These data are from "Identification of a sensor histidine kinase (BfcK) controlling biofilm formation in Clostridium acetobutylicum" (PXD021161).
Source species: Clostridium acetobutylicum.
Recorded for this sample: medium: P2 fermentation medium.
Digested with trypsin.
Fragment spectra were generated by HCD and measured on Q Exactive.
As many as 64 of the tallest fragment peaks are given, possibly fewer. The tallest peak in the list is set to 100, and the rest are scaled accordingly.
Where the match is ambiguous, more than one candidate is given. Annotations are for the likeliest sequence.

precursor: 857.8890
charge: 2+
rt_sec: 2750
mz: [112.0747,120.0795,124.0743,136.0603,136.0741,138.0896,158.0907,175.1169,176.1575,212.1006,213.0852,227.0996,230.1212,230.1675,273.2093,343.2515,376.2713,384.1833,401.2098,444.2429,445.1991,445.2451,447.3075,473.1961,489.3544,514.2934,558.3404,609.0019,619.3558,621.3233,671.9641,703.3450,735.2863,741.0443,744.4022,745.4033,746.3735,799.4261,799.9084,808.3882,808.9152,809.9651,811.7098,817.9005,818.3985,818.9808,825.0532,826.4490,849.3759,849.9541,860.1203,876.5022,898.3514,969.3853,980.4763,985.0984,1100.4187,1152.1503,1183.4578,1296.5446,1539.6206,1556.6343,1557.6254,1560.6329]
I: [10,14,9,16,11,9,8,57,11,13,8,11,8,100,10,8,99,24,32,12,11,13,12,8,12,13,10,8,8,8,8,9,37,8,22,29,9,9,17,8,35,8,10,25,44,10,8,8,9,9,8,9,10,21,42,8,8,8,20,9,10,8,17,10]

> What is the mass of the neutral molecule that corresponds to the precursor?
Neutral mass = 2 × (m/z − 1.00728) = 1713.763 Da.

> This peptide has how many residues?
A total of 11 residues.

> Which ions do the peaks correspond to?
imm F 120.0795, imm Y 136.0741, y1-NH3 158.0907, y1 175.1169, whole tag 230.1675, y3-NH3 384.1833, y3 401.2098, a1 445.1991, b1 473.1961, y4 514.2934, b3 735.2863, y6 746.3735, prec-NH3++ 849.3759, b4 898.3514, b5 969.3853, y8 980.4763, b6 1100.4187, b7-H2O 1183.4578, b8-H2O 1296.5446

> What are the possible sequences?
(tmt)-Y(ph)FDYAMTLPER, probability 99%

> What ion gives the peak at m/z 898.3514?
m/z 898.3514 is identified as b4, representing the first 4 residues (YFDY), charge 1+.

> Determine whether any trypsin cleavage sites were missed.
Zero.

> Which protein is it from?
Pyruvate:ferredoxin oxidoreductase (CA_C2229, Q97GY6), residues 777 to 787.